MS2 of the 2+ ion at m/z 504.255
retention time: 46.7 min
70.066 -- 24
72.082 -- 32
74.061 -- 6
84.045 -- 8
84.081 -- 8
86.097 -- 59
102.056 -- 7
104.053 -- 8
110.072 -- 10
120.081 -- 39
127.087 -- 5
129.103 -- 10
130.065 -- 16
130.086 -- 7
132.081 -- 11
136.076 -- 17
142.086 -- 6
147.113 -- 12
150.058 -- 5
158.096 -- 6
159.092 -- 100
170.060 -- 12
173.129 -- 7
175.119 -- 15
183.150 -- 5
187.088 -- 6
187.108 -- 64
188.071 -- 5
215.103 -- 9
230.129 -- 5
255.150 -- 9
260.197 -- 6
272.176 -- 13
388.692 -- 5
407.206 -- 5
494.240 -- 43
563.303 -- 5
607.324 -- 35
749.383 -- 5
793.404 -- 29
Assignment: DVWLSTMR, probability 0.99
Modified residues: none | Chemical formula: C44H70N12O13S | Theoretical neutral mass: 1006.4906 Da | Intensity explained: 61% | Backbone bonds with an ion: 5 of 7 | Neutral mass: 1006.495 Da | Residues whose order the peaks leave open: D1-V2, T6-M7
Explained peaks: {"72.082": "immonium V", "74.061": "immonium T", "86.097": "immonium L/I", "104.053": "immonium M", "159.092": "immonium W", "175.119": "y1", "187.108": "a2", "215.103": "b2", "388.692": "y6-NH3++", "407.206": "y3", "494.240": "y4", "607.324": "y5", "793.404": "y6"}

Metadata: The digesting enzyme was trypsin. Dissociation method: HCD.